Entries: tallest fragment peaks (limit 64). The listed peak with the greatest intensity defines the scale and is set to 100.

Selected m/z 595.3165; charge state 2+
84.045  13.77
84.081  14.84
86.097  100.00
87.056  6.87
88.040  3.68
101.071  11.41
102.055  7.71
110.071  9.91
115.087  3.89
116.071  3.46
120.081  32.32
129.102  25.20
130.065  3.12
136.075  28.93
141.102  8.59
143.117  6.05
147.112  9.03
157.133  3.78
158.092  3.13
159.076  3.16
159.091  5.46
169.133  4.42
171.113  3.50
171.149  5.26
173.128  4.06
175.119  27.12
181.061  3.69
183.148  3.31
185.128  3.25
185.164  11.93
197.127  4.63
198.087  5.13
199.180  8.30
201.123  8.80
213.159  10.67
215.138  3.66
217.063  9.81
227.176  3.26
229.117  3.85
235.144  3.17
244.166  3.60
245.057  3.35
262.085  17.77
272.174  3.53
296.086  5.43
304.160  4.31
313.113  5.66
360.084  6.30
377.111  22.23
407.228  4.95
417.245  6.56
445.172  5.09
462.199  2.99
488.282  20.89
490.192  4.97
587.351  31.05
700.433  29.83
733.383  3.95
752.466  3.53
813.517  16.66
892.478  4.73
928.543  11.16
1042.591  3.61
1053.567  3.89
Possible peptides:
#1 M(ox)NDLLVALER | 99%
PTMs: oxidation on M1 | Chemical formula: C50H88N14O17S | Monoisotopic mass: 1188.6173 Da | Mass error: +1.0 ppm | Intensity explained: 64% | Cleavages seen: 9 of 9 | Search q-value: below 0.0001 | Protein: TPM domain-containing protein (PTTT1_LOCUS27558, A0A8J9T7L0) | Residues: 115-124 | Observed mass: 1188.618 Da | Stretches of unproven order: none
Matched peaks:
* 175.12 = y1
* 304.16 = y2
* 417.25 = y3
* 488.28 = y4
* 587.35 = y5
* 700.43 = y6
* 813.52 = y7
* 928.54 = y8
* 1042.59 = y9
* 262.09 = b2
* 377.11 = b3
* 490.19 = b4
* 158.09 = y1-NH3
* 198.09 = b2-CH4SO
* 245.06 = b2-NH3
* 313.11 = b3-CH4SO
* 360.08 = b3-NH3
* 462.20 = a4
* 143.12 = int. VA-CO
* 157.13 = int. AL-CO
* 171.11 = int. VA
* 185.13 = int. AL
* 185.16 = int. LV-CO
* 199.18 = int. LL-CO
* 201.12 = int. DL-CO
* 213.16 = int. LV
* 227.18 = int. LL
* 229.12 = int. DL
* 84.05 = immonium E-H2O
* 86.10 = immonium L/I
* 87.06 = immonium N
* 88.04 = immonium D
* 102.06 = immonium E

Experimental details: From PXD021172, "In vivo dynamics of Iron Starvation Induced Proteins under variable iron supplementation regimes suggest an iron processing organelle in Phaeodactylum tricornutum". Sampled organism(s): Phaeodactylum tricornutum. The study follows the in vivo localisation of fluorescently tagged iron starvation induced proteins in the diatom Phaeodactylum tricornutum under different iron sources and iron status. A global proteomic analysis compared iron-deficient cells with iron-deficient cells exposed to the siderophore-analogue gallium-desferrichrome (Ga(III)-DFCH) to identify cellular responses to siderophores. Conditions of this sample: material: cells. The proteins underwent trypsin digestion. Acquisition was done on Q Exactive Plus.